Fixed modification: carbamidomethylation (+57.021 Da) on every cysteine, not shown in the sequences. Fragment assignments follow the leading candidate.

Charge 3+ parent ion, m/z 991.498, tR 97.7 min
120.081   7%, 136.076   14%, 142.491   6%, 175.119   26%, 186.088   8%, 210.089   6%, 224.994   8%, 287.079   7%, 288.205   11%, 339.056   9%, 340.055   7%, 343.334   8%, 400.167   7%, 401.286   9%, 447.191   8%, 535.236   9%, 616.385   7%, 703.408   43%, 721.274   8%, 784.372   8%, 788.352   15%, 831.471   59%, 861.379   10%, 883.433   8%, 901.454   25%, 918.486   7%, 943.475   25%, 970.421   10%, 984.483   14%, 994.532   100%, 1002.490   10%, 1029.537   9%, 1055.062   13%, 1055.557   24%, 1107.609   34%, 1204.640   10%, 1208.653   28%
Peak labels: 175.119 y1 +R; 288.205 y2 +L; 401.286 y3 +I; 616.385 y5 +NT; 703.408 y6 +S; 831.471 y7 +Q; 994.532 y8 +Y; 1107.609 y9 +L; 1208.653 y10 +T; 1055.062 y18^2; 186.088 GQ internal; 120.081 imm. F; 136.076 imm. Y; 1055.557 y18^2+i
Best hit: (ac)-SCLYGQLPKFQDGDLTLYQSNTILR
Estimated probability: 0.90
Could also be: none
Mods: acetylation on the N-terminus; Formula: C132H206N34O42S; Theoretical neutral mass: 2971.4750 Da; Share of listed intensity explained: 62%; Cleavages seen: 10 of 24; Protein: Glutathione S-transferase P (GSTP1, P09211); Position in protein: 47-71; Protein's organism: Homo sapiens

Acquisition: The sample was obtained from Homo sapiens. Sample conditions: strain: HEK293; material: cells; method: affinity purification LC-MS/MS, Q Exactive. Peptides were fragmented with HCD.